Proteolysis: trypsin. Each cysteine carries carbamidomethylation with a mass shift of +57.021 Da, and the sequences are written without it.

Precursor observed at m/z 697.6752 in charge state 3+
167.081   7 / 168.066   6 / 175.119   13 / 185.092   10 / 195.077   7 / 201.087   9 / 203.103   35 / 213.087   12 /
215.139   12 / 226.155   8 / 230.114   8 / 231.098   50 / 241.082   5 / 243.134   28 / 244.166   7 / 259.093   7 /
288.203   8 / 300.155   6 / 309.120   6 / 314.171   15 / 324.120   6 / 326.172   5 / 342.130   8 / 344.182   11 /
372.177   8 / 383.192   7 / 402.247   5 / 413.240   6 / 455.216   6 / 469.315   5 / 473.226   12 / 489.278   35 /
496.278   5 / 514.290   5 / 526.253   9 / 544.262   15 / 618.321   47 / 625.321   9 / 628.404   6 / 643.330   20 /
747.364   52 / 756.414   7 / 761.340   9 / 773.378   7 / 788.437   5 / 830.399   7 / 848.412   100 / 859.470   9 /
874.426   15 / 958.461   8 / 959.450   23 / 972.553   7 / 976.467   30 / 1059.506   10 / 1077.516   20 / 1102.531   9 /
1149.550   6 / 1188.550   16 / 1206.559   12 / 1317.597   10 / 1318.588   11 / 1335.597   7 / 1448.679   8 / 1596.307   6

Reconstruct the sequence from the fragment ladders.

The precursor at m/z 697.6752, charge 3+, has a neutral mass of 2090.004 Da.

y-ion ladder, read starting at the C-terminus, from H2O plus a proton (19.018):
y1 175.119: +156.101 = R
y2 288.203: +113.084 = L/I
y3 402.247: +114.044 = N
y4 489.278: +87.031 = S
y5 618.321: +129.043 = E
y6 747.364: +129.043 = E
y7 848.412: +101.048 = T
y8 976.467: +128.055 = Q
y9 1077.516: +101.049 = T
y10 1206.559: +129.043 = E
y11 1335.597: +129.038 = E
y12 1448.679: +113.082 = L/I
From the final y ion to the whole peptide (MH+): 642.33 = residues not identified by this step

b-ion series, N-terminus onward, starting at 1.007 (a proton):
b2 231.098: +230.091 = maybe E + T, or M + V; order not shown
b3 344.182: +113.084 = L/I
b4 473.226: +129.044 = E
b5 544.262: +71.036 = A
b6 643.330: +99.068 = V
b7 756.414: +113.084 = L/I

Sequence with mass gaps: [gap 230.091]LEAVLEETQTEESNLR. L is written for L/I.

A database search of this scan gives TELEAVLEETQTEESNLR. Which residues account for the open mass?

TE accounts for the 230.091 gap (calc. 230.090).
Calculated mass 2090.002 Da; observed 2090.004 Da.

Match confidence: 99%
Annotation: [(175.119, "y1+"), (201.087, "int(EA)"), (203.103, "a2+"), (213.087, "b2-H2O+"), (215.139, "int(EL-CO)"), (230.114, "int(TQ)"), (231.098, "b2+"), (241.082, "int(EE-H2O)"), (243.134, "int(EL)"), (259.093, "int(EE)"), (288.203, "y2+"), (300.155, "int(EAV)"), (314.171, "int(LEA)"), (326.172, "b3-H2O+"), (344.182, "b3+"), (372.177, "int(ELE)"), (402.247, "y3+"), (413.240, "int(LEAV)"), (455.216, "b4-H2O+"), (473.226, "b4+"), (489.278, "y4+"), (526.253, "b5-H2O+"), (544.262, "b5+"), (618.321, "y5+"), (625.321, "b6-H2O+"), (643.330, "b6+"), (747.364, "y6+"), (756.414, "b7+"), (830.399, "y7-H2O+"), (848.412, "y7+"), (874.426, "y15++"), (958.461, "y8-H2O+"), (959.450, "y8-NH3+"), (976.467, "y8+"), (1059.506, "y9-H2O+"), (1077.516, "y9+"), (1188.550, "y10-H2O+"), (1206.559, "y10+"), (1317.597, "y11-H2O+"), (1318.588, "y11-NH3+"), (1335.597, "y11+"), (1448.679, "y12+")]